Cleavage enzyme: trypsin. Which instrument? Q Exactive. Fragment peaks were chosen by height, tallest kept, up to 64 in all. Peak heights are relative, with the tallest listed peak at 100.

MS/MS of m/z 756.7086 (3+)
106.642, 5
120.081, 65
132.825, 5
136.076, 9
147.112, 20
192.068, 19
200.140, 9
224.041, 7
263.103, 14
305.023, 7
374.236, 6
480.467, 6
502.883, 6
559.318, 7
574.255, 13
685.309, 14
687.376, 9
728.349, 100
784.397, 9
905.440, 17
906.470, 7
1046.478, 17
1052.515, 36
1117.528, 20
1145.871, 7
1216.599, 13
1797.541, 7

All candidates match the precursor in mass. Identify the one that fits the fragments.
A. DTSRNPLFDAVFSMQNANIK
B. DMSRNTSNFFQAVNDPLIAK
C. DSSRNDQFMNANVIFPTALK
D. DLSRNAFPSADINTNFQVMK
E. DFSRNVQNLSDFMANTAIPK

Option: A; peptide: DTSRNPLFDAVFSMQNANIK. Matches among the b and y ions: 11 for A, 1 for B, 1 for C, 1 for D and 2 for E.

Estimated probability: 99%
Peak assignments:
120.081  immonium F
1052.515  y9
1117.528  b10
147.112  y1
1046.478  b9
905.440  y8
263.103  internal FD
1216.599  b11
574.255  b5
687.376  y6
784.397  b7
559.318  y5
374.236  y3